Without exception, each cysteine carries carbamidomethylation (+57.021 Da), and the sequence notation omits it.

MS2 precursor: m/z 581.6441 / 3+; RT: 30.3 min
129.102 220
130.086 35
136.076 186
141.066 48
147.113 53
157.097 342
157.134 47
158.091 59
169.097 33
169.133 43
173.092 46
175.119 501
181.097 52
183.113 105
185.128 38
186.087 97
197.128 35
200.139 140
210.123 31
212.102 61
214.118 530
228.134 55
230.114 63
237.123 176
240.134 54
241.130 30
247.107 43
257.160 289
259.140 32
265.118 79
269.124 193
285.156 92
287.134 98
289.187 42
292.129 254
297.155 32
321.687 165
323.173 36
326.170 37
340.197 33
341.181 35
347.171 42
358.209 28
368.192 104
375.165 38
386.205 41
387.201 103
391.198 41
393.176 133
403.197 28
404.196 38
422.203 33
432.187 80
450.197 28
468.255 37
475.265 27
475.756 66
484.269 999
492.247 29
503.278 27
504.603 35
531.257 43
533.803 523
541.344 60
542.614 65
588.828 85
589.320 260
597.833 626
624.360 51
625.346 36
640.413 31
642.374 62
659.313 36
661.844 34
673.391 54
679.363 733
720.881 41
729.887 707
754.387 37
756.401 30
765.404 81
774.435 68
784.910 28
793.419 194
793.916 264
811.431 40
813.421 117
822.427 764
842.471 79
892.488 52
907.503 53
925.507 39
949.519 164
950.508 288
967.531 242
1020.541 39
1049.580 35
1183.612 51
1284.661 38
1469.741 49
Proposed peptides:
1. VGGATYQVPVEVRPDR, 0.99
Modifications: none
Elemental formula: C76H123N23O24
Calculated monoisotopic mass: 1741.9111 Da
Precursor error: -0.4 ppm
From protein: Small ribosomal subunit protein uS7 (rpsG, B8H415)
Location: 81-96
Precursor neutral mass: 1741.910 Da
Ion assignments:
129.102  a2
136.076  imm Y
157.097  b2
158.091  y1-NH3
169.133  internal VP-CO
173.092  internal AT
175.119  y1
186.087  internal GGA
197.128  internal VP
200.139  internal QV-CO
212.102  internal GAT-H2O
214.118  b3
228.134  internal QV
230.114  internal GAT
237.123  internal TY-CO
247.107  internal TY-H2O
257.160  a4
265.118  internal TY
285.156  b4
287.134  internal GGAT
292.129  internal YQ
321.687  y5(2+)
326.170  internal PVE
358.209  a5
368.192  b5-H2O
375.165  internal TYQ-H2O
386.205  b5
387.201  y3
391.198  internal YQV
393.176  internal TYQ
468.255  internal VRPD
475.265  y8-H2O(2+)
475.756  y8-NH3(2+)
484.269  y8(2+)
492.247  internal TYQV
531.257  b6-H2O
533.803  y9(2+)
588.828  y10-H2O(2+)
589.320  y10-NH3(2+)
597.833  y10(2+)
624.360  y5-H2O
625.346  y5-NH3
642.374  y5
659.313  b7-H2O
679.363  y11(2+)
720.881  y12-H2O(2+)
729.887  y12(2+)
754.387  y6-NH3
756.401  y13-H2O(2+)
765.404  y13(2+)
784.910  b15(2+)
793.916  y14(2+)
813.421  y15-H2O(2+)
822.427  y15(2+)
949.519  y8-H2O
950.508  y8-NH3
967.531  y8
1049.580  y9-NH3

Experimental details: Taxon: Caulobacter vibrioides. Recorded for this sample: strain: NA1000 derivative; material: cells; extract: anti-FLAG co-immunoprecipitation after formaldehyde crosslinking. enzyme=trypsin. The measurements used Q Exactive Plus as the mass spectrometer and HCD for fragmentation.